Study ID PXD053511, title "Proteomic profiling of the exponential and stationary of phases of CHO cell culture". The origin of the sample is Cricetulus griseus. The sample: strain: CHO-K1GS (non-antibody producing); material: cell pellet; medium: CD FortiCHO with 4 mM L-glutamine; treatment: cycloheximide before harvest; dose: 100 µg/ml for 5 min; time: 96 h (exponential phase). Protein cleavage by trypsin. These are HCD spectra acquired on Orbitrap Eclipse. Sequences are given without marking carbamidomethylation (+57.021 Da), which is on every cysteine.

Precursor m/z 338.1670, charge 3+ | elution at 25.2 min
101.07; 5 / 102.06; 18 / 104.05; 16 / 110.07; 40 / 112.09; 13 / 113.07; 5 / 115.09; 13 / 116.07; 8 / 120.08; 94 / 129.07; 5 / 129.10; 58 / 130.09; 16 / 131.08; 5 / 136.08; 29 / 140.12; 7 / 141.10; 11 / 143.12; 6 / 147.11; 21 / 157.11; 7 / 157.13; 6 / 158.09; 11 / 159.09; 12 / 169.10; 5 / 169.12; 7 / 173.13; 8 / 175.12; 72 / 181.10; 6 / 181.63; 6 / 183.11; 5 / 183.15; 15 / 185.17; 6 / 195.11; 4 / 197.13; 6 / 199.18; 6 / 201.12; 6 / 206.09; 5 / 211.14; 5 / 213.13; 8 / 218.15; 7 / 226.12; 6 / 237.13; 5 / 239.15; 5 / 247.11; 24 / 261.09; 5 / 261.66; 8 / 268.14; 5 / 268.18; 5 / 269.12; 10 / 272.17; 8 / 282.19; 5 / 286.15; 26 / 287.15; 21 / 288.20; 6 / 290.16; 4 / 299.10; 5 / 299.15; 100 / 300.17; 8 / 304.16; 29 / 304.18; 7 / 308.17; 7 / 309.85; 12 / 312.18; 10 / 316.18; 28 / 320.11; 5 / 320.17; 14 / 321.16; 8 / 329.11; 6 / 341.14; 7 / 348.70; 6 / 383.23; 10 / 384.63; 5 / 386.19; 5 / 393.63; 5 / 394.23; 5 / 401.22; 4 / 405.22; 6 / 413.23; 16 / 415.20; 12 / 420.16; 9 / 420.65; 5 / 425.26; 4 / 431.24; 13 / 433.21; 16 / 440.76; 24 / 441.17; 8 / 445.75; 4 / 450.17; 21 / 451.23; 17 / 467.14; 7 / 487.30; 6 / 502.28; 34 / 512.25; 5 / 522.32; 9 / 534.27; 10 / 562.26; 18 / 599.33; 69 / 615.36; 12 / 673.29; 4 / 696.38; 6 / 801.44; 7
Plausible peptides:
  FREEFER [0.98]
Elemental formula: C45H65N13O14; Monoisotopic mass: 1011.4774 Da; Mass error: +1.8 ppm; Backbone bonds with an ion: 4 of 6; Species: Cricetulus griseus; Measured neutral mass: 1011.479 Da; Stretches of unproven order: F1-R2
Peak annotations: {"imm. E": 102.06, "imm. R-NH3": 112.09, "imm. F": 120.08, "y1-H2O": 157.11, "y1-NH3": 158.09, "y1": 175.12, "y3 2+": 226.12, "y2-H2O": 286.15, "b2-NH3": 287.15, "y2": 304.16, "b2": 304.18, "a3": 405.22, "y3": 451.23, "a4": 534.27, "b4": 562.26}